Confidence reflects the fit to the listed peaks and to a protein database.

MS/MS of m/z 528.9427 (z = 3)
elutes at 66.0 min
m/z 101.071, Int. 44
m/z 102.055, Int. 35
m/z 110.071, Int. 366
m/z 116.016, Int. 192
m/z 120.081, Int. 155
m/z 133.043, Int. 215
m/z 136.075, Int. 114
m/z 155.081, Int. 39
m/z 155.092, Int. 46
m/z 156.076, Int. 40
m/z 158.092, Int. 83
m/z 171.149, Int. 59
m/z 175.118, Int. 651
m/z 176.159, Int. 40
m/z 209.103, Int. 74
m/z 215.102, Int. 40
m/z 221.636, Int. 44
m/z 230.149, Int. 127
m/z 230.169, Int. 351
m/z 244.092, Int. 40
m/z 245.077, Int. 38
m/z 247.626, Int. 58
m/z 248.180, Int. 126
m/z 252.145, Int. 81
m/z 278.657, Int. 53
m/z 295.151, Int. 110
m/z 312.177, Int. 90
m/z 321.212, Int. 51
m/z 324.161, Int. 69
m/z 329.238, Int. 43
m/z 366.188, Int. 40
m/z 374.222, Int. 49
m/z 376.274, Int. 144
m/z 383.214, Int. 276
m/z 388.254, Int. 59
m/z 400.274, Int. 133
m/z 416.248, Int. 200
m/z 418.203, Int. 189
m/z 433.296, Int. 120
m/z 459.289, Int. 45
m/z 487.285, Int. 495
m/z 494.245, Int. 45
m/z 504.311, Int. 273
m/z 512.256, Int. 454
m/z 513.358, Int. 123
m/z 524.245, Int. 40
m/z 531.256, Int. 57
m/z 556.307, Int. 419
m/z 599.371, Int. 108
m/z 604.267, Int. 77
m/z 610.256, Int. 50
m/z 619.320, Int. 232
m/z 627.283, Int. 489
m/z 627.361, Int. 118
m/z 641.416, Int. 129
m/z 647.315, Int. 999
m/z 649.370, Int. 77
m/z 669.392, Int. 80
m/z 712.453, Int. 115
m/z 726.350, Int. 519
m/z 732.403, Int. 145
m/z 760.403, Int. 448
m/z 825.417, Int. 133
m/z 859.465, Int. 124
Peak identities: 175.118 [y1]; 312.177 [y2]; 383.214 [y3]; 512.256 [y4]; 627.283 [y5]; 726.350 [y6]; 825.417 [y7]; 416.248 [b1]; 487.285 [b2]; 647.315 [b3]; 760.403 [b4]; 859.465 [b5]; 158.092 [y1-NH3]; 295.151 [y2-NH3]; 366.188 [y3-NH3]; 494.245 [y4-H2O]; 247.626 [y4-H2O^2+]; 610.256 [y5-NH3]; 388.254 [a1]; 459.289 [a2]; 619.320 [a3]; 732.403 [a4]; 209.103 [int AH]; 215.102 [int VD]; 245.077 [int DE]; 102.055 [E immonium]; 110.071 [H immonium]; 133.043 [C(cam) immonium]; 230.169 [cleaved tag]
Suggested sequence: (+229.16)-WAC(+57.02)LVVDEAHR
Estimated confidence: 99%
Other contenders: none in contention
Molecular formula: C67[13C]4H110N19[15N]O19S
Calculated mass: 1583.8081 Da
Precursor mass error: -1.2 ppm
Matched intensity: 66%
Precursor neutral mass: 1583.806 Da

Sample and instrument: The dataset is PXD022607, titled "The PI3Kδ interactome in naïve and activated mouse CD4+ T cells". Taxon: Mus musculus. Conditions of this sample: material: CD4+ T cell blasts; extract: streptavidin affinity purification; mixed: p110δ-AviTag vs control pull-down, unstimulated vs TCR-stimulated. Digest: trypsin. Instrument = Q Exactive Plus; fragmentation = HCD.